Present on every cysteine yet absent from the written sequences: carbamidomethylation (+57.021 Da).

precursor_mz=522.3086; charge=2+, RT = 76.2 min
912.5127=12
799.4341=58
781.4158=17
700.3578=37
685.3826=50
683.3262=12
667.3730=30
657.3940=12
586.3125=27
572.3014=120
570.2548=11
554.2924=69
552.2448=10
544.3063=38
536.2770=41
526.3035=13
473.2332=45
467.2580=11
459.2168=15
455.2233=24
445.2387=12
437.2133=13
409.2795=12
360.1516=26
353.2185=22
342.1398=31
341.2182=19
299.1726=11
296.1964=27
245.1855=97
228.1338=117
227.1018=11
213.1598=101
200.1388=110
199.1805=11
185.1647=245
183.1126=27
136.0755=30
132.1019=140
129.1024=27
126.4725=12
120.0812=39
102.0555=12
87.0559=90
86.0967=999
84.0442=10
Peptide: VLGGSSAINLL (firm, 99%)
Mods: none; Formula: C46H82N12O15; Backbone bonds with an ion: 5 of 10; Source protein: Glucose-methanol-choline oxidoreductase N-terminal domain-containing protein (SMACR_00180, A0A8S9A8V0); Species: Sordaria macrospora; Observed mass: 1042.603 Da; Peptide ends: one end was not made by the enzyme; Residues the ladder does not order: V1-L2, G3-A7
Ions assigned: 132.1019 is y_1+, 245.1855 is y_2+, 213.1598 is b_2+, 572.3014 is b_7+, 685.3826 is b_8+, 799.4341 is b_9+, 912.5127 is b_10+, 341.2182 is y_3-H2O+, 554.2924 is b_7-H2O+, 667.3730 is b_8-H2O+, 781.4158 is b_9-H2O+, 185.1647 is a_2+, 544.3063 is a_7+, 657.3940 is a_8+, 200.1388 is internal IN-CO, 228.1338 is internal IN, 299.1726 is internal AIN, 86.0967 is imm L/I, 87.0559 is imm N

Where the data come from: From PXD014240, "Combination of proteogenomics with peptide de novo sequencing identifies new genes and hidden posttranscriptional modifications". The sample was taken from Sordaria macrospora. Sample details: strain: R19027 (wild type); genotype: wild type; genome: PRJNA391581; material: mycelium; time: 7 days; medium: BMM liquid medium; method: trypsin digestion, pH 8. The proteins had been digested by trypsin.